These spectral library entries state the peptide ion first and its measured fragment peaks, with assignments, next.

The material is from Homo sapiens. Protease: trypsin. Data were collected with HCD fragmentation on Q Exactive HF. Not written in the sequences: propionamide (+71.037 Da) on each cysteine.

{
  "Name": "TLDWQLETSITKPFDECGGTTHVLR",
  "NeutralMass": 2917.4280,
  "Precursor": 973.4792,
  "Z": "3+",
  "peaks": [[200.1391, 10], [215.1395, 14, "b2+"], [228.1339, 10], [230.1139, 13], [230.1500, 11, "TK internal"], [272.1725, 10], [274.1189, 9, "DW-CO internal"], [288.2043, 12, "y2+"], [302.1144, 10, "DW internal"], [315.1438, 8, "WQ internal"], [330.1668, 29, "b3+"], [375.2041, 10], [430.1711, 10, "DWQ internal"], [488.2491, 8, "a4+"], [516.2433, 9, "b4+"], [644.3019, 9, "b5+"], [751.8566, 20, "y13++"], [757.3894, 8, "b6+"], [815.8989, 9, "y14++"], [840.4712, 15, "y8+"], [859.4531, 12], [859.9443, 7], [866.4312, 15, "y15++"], [890.4893, 7], [921.4879, 8], [922.9722, 7, "y16++"], [923.4553, 8], [955.4863, 11], [956.4720, 17], [964.4992, 18], [965.4789, 9], [966.4857, 16, "y17++"], [966.9724, 10], [1014.5168, 15, "y9+"], [1017.0056, 24, "y18++"], [1056.5585, 9], [1057.5559, 9], [1072.5287, 11, "y19-H2O++"], [1081.5321, 33, "y19++"], [1129.5771, 8], [1138.0809, 36, "y20++"], [1143.5581, 21, "y10+"], [1172.5897, 9], [1173.5791, 11], [1184.6143, 7], [1193.6041, 18, "y21-NH3++"], [1194.0890, 14], [1202.1072, 13, "y21++"], [1258.5887, 9, "y11+"], [1295.1293, 9, "y22++"], [1295.6506, 12], [1296.1687, 8], [1343.6393, 11, "y23-H2O++"], [1344.6582, 15], [1352.6580, 16, "y23++"], [1440.7023, 9], [1441.7128, 11], [1456.7467, 11], [1457.7379, 19], [1458.7233, 11], [1502.7113, 100, "y13+"], [1570.8184, 9], [1630.7987, 12, "y14+"], [1731.8699, 12, "y15+"]]
}
Estimated probability: 0.99

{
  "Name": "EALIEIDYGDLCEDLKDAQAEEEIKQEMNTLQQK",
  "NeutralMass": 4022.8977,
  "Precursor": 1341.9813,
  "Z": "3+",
  "peaks": [[296.1604, 14, "b3-H2O+"], [314.1713, 77, "b3+"], [356.2189, 14, "LIE internal"], [381.2499, 12], [385.2188, 10, "y3-H2O+"], [386.2045, 10, "y3-NH3+"], [399.2597, 13, "a4+"], [403.2291, 10, "y3+"], [409.2442, 16, "b4-H2O+"], [427.2539, 26, "b4+"], [443.2144, 21], [516.3154, 9, "y4+"], [528.3046, 10, "a5+"], [538.2869, 18, "b5-H2O+"], [556.2977, 47, "b5+"], [617.3636, 10, "y5+"], [669.3818, 12, "b6+"], [731.4059, 11, "y6+"], [784.4080, 12, "b7+"], [834.3875, 9], [862.4451, 16, "y7+"], [991.4875, 18, "y8+"], [1067.0122, 8, "y18++"], [1081.1707, 9], [1102.5255, 10, "y9-NH3+"], [1119.5404, 39], [1131.0643, 8, "y19++"], [1131.5486, 11], [1157.2090, 9], [1187.6085, 19, "y20++"], [1200.2233, 13], [1232.5923, 9], [1237.9171, 15], [1247.6434, 32, "y10+"], [1275.6096, 11], [1309.6376, 9, "y22++"], [1336.3013, 22, "precursor-NH3+++"], [1360.7281, 13, "y11+"], [1396.6598, 16, "y23++"], [1453.2029, 21, "b25++"], [1453.6978, 42, "b25++ isotope"], [1489.7635, 8, "y12+"], [1510.7163, 9, "y25++"], [1530.7195, 10, "y26-NH3++"], [1539.2278, 36, "y26++"], [1612.2494, 11, "y27-NH3++"], [1618.8168, 10, "y13+"], [1619.8414, 9], [1620.7606, 35, "y27++"], [1669.7605, 18, "y28-NH3++"], [1678.2633, 42, "y28++"], [1678.7690, 100, "y28++ isotope"], [1726.2981, 10, "y29-NH3++"], [1734.8086, 22, "y29++"], [1735.3116, 57, "y29++ isotope"], [1747.8444, 10, "y14+"], [1790.8243, 26, "y30-NH3++"], [1799.3298, 19, "y30++"], [1799.8312, 68, "y30++ isotope"], [1818.9066, 12, "y15+"], [1819.8870, 11], [1856.3744, 17], [2017.9922, 17, "y17+"], [2133.0156, 11, "y18+"]]
}
Estimated probability: 0.99

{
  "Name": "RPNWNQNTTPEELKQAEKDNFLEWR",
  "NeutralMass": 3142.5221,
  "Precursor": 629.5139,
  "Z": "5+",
  "peaks": [[225.0985, 4], [227.1027, 4], [229.1179, 8], [254.1615, 8, "b2+"], [272.1722, 4], [303.3908, 5], [312.1792, 16], [328.1870, 18], [356.1437, 4], [361.2013, 10, "y2+"], [368.2040, 6, "b3+"], [398.6970, 3, "b6++"], [408.7209, 7], [441.2198, 23], [443.2148, 38], [466.2437, 10], [466.7364, 3], [469.2318, 4], [490.2425, 7, "y3+"], [514.2844, 5], [522.7773, 49], [542.2806, 13], [554.3011, 36], [572.3141, 7], [577.3207, 25], [595.3184, 4], [603.3329, 11, "y4+"], [620.8187, 9], [659.3599, 4], [668.3250, 12, "b5+"], [672.6746, 4], [678.0106, 22, "y16+++"], [700.3533, 8], [705.3493, 8], [709.8390, 4, "y11-NH3++"], [711.6920, 5, "y17+++"], [717.3675, 98], [719.3561, 4], [757.8959, 8], [758.3973, 10], [768.3820, 3], [787.4025, 4], [790.4009, 5], [793.4153, 3], [796.3933, 10, "b6+"], [813.4101, 4], [816.4368, 52], [827.9192, 4], [828.4237, 5], [835.4222, 3], [835.9392, 4], [836.9294, 19], [850.4747, 4], [864.4367, 4, "y6+"], [894.4434, 4, "y14-H2O++"], [903.9537, 4], [910.4363, 4, "b7+"], [914.4382, 4], [931.4622, 100], [967.9813, 5, "y15++"], [979.4774, 7, "y7+"], [1016.5111, 20, "y16++"], [1044.5465, 65], [1107.5480, 3, "y8+"]]
}
Estimated probability: 0.95

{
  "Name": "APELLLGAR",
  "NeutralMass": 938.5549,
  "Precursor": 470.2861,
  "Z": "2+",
  "peaks": [[70.0658, 79, "P immonium"], [72.0814, 31], [74.0608, 7], [84.0450, 12, "E-H2O immonium"], [84.0813, 20], [86.0969, 100, "L/I immonium"], [87.0560, 7], [88.0402, 3], [101.0715, 6], [102.0551, 12, "E immonium"], [110.0714, 13], [112.0878, 4, "R-NH3 immonium"], [115.0871, 4], [120.0809, 23], [129.1025, 26], [130.0868, 8], [136.0757, 20], [141.1021, 32, "a2+"], [143.1178, 28], [147.1127, 18], [157.1338, 4], [158.0932, 4, "y1-NH3+"], [169.0972, 25, "b2+"], [175.1190, 30, "y1+"], [183.1488, 11], [197.1290, 4], [199.1078, 15, "PE-CO internal"], [199.1813, 9, "LL-CO internal"], [200.1396, 5], [201.1238, 4], [211.1442, 23], [227.1026, 29, "PE internal"], [227.1760, 5, "LL internal"], [228.1349, 7], [243.1345, 5, "EL internal"], [244.1676, 7], [260.1976, 6], [280.1327, 3, "b3-H2O+"], [298.1400, 18, "b3+"], [303.1773, 24, "y3+"], [303.4209, 3], [324.2295, 12], [340.1875, 16, "PEL internal"], [342.2385, 3], [357.2507, 49], [383.2316, 3, "a4+"], [387.2723, 4], [411.2260, 6, "b4+"], [413.2203, 3], [416.2607, 36, "y4+"], [425.7642, 4, "y8-H2O++"], [434.7665, 46, "y8++"], [439.7501, 4], [452.3243, 7], [460.7531, 3], [463.5787, 3], [496.3169, 3], [527.2989, 4], [529.3462, 40, "y5+"], [642.4302, 47, "y6+"], [711.4337, 6], [753.4604, 5, "y7-H2O+"], [768.4641, 5], [771.4731, 40, "y7+"]]
}
Estimated probability: 0.99